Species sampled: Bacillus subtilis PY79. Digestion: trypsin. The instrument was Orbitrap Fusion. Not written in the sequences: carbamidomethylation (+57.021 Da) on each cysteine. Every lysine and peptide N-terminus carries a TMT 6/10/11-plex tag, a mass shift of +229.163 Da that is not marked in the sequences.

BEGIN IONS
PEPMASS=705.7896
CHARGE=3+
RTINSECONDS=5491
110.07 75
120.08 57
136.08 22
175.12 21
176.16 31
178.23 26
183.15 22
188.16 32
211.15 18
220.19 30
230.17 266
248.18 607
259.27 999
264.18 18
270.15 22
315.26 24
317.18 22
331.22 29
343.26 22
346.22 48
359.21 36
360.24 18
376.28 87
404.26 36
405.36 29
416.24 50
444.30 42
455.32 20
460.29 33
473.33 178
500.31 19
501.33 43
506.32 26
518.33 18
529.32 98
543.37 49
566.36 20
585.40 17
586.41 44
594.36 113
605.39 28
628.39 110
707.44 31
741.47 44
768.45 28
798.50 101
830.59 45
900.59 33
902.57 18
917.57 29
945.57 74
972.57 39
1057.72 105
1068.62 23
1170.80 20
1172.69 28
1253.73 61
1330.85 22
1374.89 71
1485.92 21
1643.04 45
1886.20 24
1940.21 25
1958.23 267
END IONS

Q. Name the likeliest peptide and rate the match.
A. {"EGIVLGFIGGIKPK": "near certain"}

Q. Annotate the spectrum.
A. 120.08 immonium F, 230.17 cleaved tag, 331.22 a1, 359.21 b1, 376.28 y1, 416.24 b2, 455.32 y2-H2O, 473.33 y2, 501.33 a3, 529.32 b3, 585.40 internal-GGIK, 628.39 b4, 741.47 b5, 798.50 b6, 830.59 y3, 917.57 a7, 945.57 b7, 1057.72 y6, 1170.80 y7, 1172.69 b10, 1374.89 y9, 1643.04 b12

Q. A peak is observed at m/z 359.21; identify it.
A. m/z 359.21 = b1; the first residue (E), charge 1+.

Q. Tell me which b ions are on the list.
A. b1, b2, b3, b4, b5, b6, b7, b10 and b12.

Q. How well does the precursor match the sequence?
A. The calculated m/z comes out at 705.7885, for an error of +1.6 ppm.

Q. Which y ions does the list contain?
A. y1, y2, y3, y6, y7 and y9.